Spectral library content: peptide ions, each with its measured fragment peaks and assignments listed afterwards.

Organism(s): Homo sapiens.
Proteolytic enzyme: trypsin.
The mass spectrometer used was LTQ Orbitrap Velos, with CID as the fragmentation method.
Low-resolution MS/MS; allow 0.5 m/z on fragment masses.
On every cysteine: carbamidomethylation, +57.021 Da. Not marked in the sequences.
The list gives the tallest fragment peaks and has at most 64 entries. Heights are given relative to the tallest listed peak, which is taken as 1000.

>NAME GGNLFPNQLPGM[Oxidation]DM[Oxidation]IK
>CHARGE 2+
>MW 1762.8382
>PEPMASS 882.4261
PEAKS
(314.35 m/z, 25) a4, (342.39 m/z, 36) b4, (399.30 m/z, 24), (416.44 m/z, 23), (444.33 m/z, 239),
(445.36 m/z, 54), (453.33 m/z, 26), (461.41 m/z, 60) a5, (472.39 m/z, 240) b5-NH3, (473.36 m/z, 37) b5-NH3+i,
(489.27 m/z, 173) b5, (490.37 m/z, 45) b5+i, (638.61 m/z, 379) y11²⁺, (639.52 m/z, 64), (678.57 m/z, 24),
(700.86 m/z, 63), (712.16 m/z, 338) y12²⁺, (713.08 m/z, 65), (726.38 m/z, 26) y6, (759.54 m/z, 45),
(769.14 m/z, 38), (771.02 m/z, 53), (793.96 m/z, 34), (794.65 m/z, 31), (810.94 m/z, 52),
(811.61 m/z, 65), (812.51 m/z, 26), (823.49 m/z, 820) y7, (824.52 m/z, 239) y7+i, (825.55 m/z, 84),
(828.47 m/z, 41) b8, (842.43 m/z, 27), (850.77 m/z, 179), (851.67 m/z, 30), (854.61 m/z, 152),
(855.66 m/z, 52), (861.57 m/z, 30), (862.73 m/z, 32), (864.76 m/z, 80), (865.81 m/z, 47),
(867.97 m/z, 65), (868.72 m/z, 34), (906.55 m/z, 44), (907.64 m/z, 92), (908.60 m/z, 40),
(923.74 m/z, 47), (924.61 m/z, 338) b9-NH3, (925.61 m/z, 104) b9-NH3+i, (936.63 m/z, 124) y8, (937.65 m/z, 54) y8+i,
(938.60 m/z, 25), (941.59 m/z, 173) b9, (942.58 m/z, 57) b9+i, (1002.90 m/z, 50), (1064.67 m/z, 28) y9,
(1211.64 m/z, 60), (1212.71 m/z, 25), (1242.72 m/z, 25) b12, (1258.74 m/z, 53) y11-NH3, (1275.63 m/z, 1000) y11,
(1276.65 m/z, 669) y11+i, (1277.66 m/z, 246), (1422.79 m/z, 77) y12, (1423.76 m/z, 48) y12+i
Confidence in the match: high

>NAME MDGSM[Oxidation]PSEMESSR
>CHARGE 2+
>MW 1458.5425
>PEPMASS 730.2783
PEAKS
(304.25 m/z, 21) b3, (349.27 m/z, 48) y3, (389.25 m/z, 25), (407.11 m/z, 18), (427.22 m/z, 18),
(438.16 m/z, 19), (445.30 m/z, 19), (456.19 m/z, 74), (462.33 m/z, 61), (474.27 m/z, 33),
(478.28 m/z, 64) y4, (502.13 m/z, 55), (503.22 m/z, 24), (520.14 m/z, 147) b5-H2O, (521.28 m/z, 28) b5-H2O+i,
(526.36 m/z, 28), (535.46 m/z, 91) y9²⁺, (538.12 m/z, 142) b5, (539.11 m/z, 28) b5+i, (575.48 m/z, 18),
(584.60 m/z, 19), (595.02 m/z, 20), (598.31 m/z, 41), (607.40 m/z, 80) y11²⁺, (609.35 m/z, 96) y5,
(610.41 m/z, 25) y5+i, (635.97 m/z, 18), (640.06 m/z, 23), (656.07 m/z, 33), (664.78 m/z, 49) y12²⁺,
(672.82 m/z, 18), (680.62 m/z, 31), (686.36 m/z, 25), (689.66 m/z, 59), (694.60 m/z, 25),
(698.25 m/z, 158), (698.90 m/z, 79), (699.92 m/z, 25), (703.58 m/z, 48), (704.42 m/z, 26),
(708.08 m/z, 17), (708.86 m/z, 22), (709.61 m/z, 21), (711.64 m/z, 49), (712.55 m/z, 212),
(713.53 m/z, 61), (714.54 m/z, 30), (716.69 m/z, 16), (718.40 m/z, 33), (720.61 m/z, 33),
(721.66 m/z, 20), (738.50 m/z, 26) y6, (750.68 m/z, 16), (825.45 m/z, 42) y7, (851.49 m/z, 25) b8,
(904.48 m/z, 23) y8-H2O, (922.53 m/z, 1000) y8, (923.49 m/z, 349) y8+i, (1069.47 m/z, 62) y9, (1070.57 m/z, 30) y9+i,
(1093.43 m/z, 22) b10-H2O, (1111.45 m/z, 24) b10, (1213.54 m/z, 26) y11, (1214.50 m/z, 22) y11+i
Confidence in the match: high